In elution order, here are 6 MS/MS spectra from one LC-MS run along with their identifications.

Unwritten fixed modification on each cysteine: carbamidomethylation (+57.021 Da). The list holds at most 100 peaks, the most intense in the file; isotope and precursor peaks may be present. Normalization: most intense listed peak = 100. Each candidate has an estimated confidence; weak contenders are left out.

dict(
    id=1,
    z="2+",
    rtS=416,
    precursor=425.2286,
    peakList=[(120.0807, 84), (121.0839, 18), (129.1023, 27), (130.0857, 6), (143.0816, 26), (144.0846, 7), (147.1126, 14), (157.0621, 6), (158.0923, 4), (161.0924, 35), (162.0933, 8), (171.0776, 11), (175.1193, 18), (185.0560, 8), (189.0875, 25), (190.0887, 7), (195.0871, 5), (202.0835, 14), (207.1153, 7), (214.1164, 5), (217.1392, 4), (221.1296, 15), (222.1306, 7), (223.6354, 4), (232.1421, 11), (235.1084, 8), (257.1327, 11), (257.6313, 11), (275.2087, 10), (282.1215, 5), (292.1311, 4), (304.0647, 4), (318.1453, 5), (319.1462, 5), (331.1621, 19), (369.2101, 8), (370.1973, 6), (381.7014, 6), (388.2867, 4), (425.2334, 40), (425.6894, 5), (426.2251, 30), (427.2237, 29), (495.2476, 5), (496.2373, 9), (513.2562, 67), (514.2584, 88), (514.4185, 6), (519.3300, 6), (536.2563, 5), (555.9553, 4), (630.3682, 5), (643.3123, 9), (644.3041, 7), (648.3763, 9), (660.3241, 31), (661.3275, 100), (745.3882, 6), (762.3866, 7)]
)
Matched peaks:
- y1, 147.1126
- y2, 275.2087
- y3, 388.2867
- y4, 519.3300
- y5, 648.3763
- b2, 202.0835
- y1-H2O, 129.1023
- y1-NH3, 130.0857
- y5-H2O, 630.3682
- y6-NH3, 745.3882
- b2-NH3, 185.0560
Peptide call: SNEMIKK (90%)
Elemental formula: C35H64N10O12S; Explained intensity: 11%; Cleavages seen: 5 of 6; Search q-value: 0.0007

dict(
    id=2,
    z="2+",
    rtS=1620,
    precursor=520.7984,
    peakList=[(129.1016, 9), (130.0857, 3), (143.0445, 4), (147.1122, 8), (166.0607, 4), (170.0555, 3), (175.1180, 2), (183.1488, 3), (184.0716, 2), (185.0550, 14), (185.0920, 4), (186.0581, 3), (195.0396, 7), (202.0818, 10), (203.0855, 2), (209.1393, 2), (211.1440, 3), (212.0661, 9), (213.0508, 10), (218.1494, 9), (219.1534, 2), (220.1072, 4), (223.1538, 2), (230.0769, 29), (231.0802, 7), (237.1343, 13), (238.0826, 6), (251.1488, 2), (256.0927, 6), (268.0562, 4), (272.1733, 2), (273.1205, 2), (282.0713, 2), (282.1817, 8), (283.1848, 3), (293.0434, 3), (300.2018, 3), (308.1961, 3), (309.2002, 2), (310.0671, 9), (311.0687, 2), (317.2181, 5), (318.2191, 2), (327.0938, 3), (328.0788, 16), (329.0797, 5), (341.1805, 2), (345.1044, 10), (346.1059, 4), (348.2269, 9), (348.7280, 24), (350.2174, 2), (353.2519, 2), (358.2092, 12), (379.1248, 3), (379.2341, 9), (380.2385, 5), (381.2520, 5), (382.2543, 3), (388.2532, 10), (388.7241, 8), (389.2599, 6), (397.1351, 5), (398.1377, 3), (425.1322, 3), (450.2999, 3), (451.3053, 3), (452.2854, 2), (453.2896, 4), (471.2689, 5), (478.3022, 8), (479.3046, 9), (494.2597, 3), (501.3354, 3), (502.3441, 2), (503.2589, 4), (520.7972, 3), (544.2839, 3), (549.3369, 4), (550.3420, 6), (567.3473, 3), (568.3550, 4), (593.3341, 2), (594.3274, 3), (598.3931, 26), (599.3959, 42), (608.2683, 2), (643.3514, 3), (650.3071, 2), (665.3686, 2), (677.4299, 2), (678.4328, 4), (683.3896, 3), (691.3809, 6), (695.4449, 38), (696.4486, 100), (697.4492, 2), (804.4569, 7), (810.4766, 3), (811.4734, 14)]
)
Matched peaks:
- y1, 147.1122
- y3, 358.2092
- y6, 691.3809
- y7, 804.4569
- y8²⁺, 471.2689
- b2, 237.1343
- b3, 350.2174
- b6, 683.3896
- y1-H2O, 129.1016
- y1-NH3, 130.0857
- y3-NH3, 341.1805
- b6-H2O, 665.3686
- a2, 209.1393
- p²⁺, 520.7972
Peptide call: VHIGYLPNK (90%)
Elemental formula: C49H77N13O12; Explained intensity: 11%; Cleavages seen: 5 of 8; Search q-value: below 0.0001

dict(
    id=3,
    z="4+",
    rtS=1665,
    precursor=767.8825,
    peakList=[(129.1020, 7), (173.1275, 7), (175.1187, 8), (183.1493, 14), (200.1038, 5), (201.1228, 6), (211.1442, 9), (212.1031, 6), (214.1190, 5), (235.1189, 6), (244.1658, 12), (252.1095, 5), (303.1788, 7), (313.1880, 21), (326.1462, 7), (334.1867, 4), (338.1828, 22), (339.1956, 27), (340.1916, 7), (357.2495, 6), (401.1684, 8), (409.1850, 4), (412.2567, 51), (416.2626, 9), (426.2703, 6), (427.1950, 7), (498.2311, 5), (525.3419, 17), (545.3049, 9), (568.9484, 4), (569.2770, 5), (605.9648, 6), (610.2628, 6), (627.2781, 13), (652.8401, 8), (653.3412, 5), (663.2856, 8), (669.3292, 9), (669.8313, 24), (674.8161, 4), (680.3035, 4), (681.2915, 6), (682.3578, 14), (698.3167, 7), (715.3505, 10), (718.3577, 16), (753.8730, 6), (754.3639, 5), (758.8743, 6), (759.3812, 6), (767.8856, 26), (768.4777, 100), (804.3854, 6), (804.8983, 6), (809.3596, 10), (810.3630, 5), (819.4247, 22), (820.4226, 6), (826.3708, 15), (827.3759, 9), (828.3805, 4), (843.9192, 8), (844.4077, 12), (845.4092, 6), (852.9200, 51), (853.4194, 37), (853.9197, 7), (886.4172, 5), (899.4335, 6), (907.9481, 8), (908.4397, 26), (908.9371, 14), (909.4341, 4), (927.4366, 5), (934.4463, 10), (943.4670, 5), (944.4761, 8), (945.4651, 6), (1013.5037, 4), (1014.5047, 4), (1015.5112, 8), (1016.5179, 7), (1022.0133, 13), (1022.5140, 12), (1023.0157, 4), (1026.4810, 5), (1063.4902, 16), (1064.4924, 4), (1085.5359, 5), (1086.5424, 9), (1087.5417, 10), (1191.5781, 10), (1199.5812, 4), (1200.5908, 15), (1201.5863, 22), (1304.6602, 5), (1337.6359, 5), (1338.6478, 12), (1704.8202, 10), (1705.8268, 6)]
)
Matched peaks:
- y1, 175.1187
- y3, 303.1788
- y4, 416.2626
- y5, 545.3049
- y6, 682.3578
- y7, 819.4247
- y8, 934.4463
- y9, 1063.4902
- y10, 1191.5781
- y11, 1304.6602
- y11²⁺, 652.8401
- y13²⁺, 753.8730
- y14²⁺, 804.3854
- y15, 1704.8202
- y15²⁺, 852.9200
- y15³⁺, 568.9484
- y18²⁺, 1022.0133
- b2, 201.1228
- b10, 1026.4810
- y15-H2O²⁺, 843.9192
- y15-NH3²⁺, 844.4077
- y16-H2O²⁺, 907.9481
- y16-NH3²⁺, 908.4397
- y18-NH3²⁺, 1013.5037
- a2, 173.1275
- p⁴⁺, 767.8856
- PNN internal, 326.1462
- PTSD internal, 401.1684
- TPNN internal, 427.1950
- PNNTA internal, 498.2311
- y11²⁺+i, 653.3412
- y7+i, 820.4226
- y15²⁺+i, 853.4194
- y15²⁺+2i, 853.9197
- y16-NH3²⁺+i, 908.9371
- y16-NH3²⁺+2i, 909.4341
- y18²⁺+i, 1022.5140
- y18²⁺+2i, 1023.0157
- y9+i, 1064.4924
- y15+i, 1705.8268
Peptide call: VTPNNTAEAQPLQPTSDLKEDHHEIGAR (99%)
Elemental formula: C129H206N40O47; Explained intensity: 40%; Cleavages seen: 15 of 27; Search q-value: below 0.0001

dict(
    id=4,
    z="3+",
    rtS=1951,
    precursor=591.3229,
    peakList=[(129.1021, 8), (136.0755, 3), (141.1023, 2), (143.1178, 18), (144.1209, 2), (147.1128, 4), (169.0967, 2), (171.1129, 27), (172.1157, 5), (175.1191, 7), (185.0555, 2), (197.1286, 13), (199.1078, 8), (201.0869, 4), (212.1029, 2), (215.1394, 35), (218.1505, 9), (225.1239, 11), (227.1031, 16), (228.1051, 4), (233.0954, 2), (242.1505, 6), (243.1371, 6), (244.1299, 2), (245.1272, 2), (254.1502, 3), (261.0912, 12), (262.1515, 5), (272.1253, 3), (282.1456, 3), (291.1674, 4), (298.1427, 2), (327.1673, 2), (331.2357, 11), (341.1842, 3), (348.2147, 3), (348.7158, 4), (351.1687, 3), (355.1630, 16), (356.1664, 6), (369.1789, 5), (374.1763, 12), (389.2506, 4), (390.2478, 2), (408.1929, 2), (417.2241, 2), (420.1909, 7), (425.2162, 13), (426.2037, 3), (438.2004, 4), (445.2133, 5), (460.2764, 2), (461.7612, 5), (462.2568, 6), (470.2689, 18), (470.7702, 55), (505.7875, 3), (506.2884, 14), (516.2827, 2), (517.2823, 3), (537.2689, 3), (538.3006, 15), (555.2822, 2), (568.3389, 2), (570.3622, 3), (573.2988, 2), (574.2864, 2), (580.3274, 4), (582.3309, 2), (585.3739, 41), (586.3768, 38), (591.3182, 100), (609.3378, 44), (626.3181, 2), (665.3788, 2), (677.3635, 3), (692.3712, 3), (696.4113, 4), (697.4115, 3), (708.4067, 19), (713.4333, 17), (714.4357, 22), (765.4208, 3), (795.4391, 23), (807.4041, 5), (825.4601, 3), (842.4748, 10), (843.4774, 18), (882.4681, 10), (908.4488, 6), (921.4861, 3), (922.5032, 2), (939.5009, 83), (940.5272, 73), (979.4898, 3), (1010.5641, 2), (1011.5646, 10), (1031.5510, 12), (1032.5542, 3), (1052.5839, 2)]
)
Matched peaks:
- y1, 147.1128
- y5, 570.3622
- y9, 1031.5510
- y9²⁺, 516.2827
- y10²⁺, 580.3274
- y12²⁺, 665.3788
- y14²⁺, 765.4208
- b2, 243.1371
- y1-H2O, 129.1021
- b2-H2O, 225.1239
- a2, 215.1394
- imm(Y), 136.0755
- y9+i, 1032.5542
Peptide call: ELAEAVKPNYSPNIVK (90%)
Elemental formula: C80H130N20O25; Explained intensity: 9%; Cleavages seen: 6 of 15; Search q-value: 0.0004
Likely also present: GLAPEQPVTLR [z=2] - b2 171.1129, y1 175.1191, b3 242.1505, y3 389.2506, y5 585.3739, y6 713.4333, y7 842.4748, y9 1010.5641

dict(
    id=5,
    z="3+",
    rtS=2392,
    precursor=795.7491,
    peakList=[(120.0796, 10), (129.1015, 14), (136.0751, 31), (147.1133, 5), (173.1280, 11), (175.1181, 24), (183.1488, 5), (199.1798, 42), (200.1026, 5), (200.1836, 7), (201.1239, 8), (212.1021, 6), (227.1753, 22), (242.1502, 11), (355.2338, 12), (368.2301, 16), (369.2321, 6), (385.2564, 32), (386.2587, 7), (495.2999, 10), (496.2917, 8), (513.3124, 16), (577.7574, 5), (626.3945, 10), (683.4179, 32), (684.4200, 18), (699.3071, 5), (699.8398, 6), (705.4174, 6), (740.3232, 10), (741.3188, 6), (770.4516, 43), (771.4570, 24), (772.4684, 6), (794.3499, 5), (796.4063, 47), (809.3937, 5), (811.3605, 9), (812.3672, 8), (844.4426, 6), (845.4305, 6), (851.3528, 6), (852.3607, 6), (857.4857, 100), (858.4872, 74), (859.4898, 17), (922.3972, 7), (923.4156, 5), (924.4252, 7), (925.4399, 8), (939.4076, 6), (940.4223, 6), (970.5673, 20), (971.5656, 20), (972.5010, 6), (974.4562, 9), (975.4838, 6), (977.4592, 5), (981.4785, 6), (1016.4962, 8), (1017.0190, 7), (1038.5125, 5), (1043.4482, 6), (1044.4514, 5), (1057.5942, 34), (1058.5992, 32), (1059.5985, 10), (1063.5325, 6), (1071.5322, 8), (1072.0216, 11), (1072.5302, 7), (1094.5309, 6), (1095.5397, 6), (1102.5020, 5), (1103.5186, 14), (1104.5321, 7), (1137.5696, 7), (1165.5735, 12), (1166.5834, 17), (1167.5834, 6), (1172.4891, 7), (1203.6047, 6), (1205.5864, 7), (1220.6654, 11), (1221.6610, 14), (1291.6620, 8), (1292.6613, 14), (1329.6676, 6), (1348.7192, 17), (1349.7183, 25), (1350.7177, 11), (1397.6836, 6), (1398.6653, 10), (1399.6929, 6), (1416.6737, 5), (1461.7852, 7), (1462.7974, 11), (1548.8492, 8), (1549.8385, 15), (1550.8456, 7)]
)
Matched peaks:
- y1, 175.1181
- y3, 385.2564
- y4, 513.3124
- y5, 626.3945
- y6, 683.4179
- y7, 770.4516
- y8, 857.4857
- y9, 970.5673
- y10, 1057.5942
- y11, 1220.6654
- y13, 1348.7192
- y14, 1461.7852
- y15, 1548.8492
- b2, 227.1753
- b3, 355.2338
- b9, 924.4252
- b11, 1094.5309
- b12, 1165.5735
- y3-NH3, 368.2301
- y4-H2O, 495.2999
- y4-NH3, 496.2917
- y21-NH3²⁺, 1071.5322
- b14-NH3, 1398.6653
- a2, 199.1798
- SL-CO internal, 173.1280
- QA internal, 200.1026
- SL internal, 201.1239
- LQ internal, 242.1502
- imm(Y), 136.0751
- a2+i, 200.1836
- y3-NH3+i, 369.2321
- y3+i, 386.2587
- y6+i, 684.4200
- y7+i, 771.4570
- y8+i, 858.4872
- y8+2i, 859.4898
- y9+i, 971.5656
- y10+i, 1058.5992
- y10+2i, 1059.5985
- b11+i, 1095.5397
- b12+i, 1166.5834
- b12+2i, 1167.5834
- y11+i, 1221.6610
- y13+i, 1349.7183
- y13+2i, 1350.7177
- y14+i, 1462.7974
Peptide call: ILQACGGHSLGAYSISSGIQPIR (99%)
Elemental formula: C103H169N31O32S; Explained intensity: 67%; Cleavages seen: 16 of 22; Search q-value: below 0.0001

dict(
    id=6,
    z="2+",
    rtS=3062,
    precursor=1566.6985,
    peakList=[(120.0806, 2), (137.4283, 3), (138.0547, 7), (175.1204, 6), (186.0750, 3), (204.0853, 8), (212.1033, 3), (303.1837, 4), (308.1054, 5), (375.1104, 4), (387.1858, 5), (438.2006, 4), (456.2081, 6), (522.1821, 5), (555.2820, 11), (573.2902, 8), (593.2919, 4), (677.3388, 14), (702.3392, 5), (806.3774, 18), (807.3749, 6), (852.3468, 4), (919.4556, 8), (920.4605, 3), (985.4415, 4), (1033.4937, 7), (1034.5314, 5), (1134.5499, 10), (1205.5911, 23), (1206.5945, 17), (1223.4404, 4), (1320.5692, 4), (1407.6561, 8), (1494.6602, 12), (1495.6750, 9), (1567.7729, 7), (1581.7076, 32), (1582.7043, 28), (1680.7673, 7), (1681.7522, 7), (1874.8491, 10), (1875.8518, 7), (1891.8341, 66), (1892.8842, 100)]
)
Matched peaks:
- y1, 175.1204
- y5, 677.3388
- y6, 806.3774
- y7, 919.4556
- y8, 1033.4937
- y9, 1134.5499
- y10, 1205.5911
- y12, 1407.6561
- y13, 1494.6602
- y14, 1581.7076
- y15, 1680.7673
- y17, 1891.8341
- b4, 387.1858
- b6, 573.2902
- y17-NH3, 1874.8491
- b5-H2O, 456.2081
- b6-H2O, 555.2820
- b7-H2O, 702.3392
- b12-H2O, 1320.5692
- PN internal, 212.1033
- FC internal, 308.1054
- imm(F), 120.0806
- y6+i, 807.3749
- y7+i, 920.4605
- y10+i, 1206.5945
- y13+i, 1495.6750
- y14+i, 1582.7043
- y17-NH3+i, 1875.8518
Peptide call: GDITSVFCMTEPNVSSSDATNIECTIQR (90%)
Elemental formula: C127H206N36O50S3; Explained intensity: 66%; Cleavages seen: 14 of 27; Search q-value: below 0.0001

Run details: In terms of species, the sample is from Mus musculus. FASP digestion with trypsin, immunoaffinity enrichment of carbamyl-lysine peptides with a pan-anti-carbamyl lysine antibody, desalting; nanoLC C18 reversed-phase on an Orbitrap Fusion Lumos, data-dependent acquisition with HCD fragmentation. Sample conditions: material: liver; extract: carbamyl-lysine peptide immunoenrichment. Enzyme: trypsin. These are HCD spectra acquired on Orbitrap Fusion Lumos.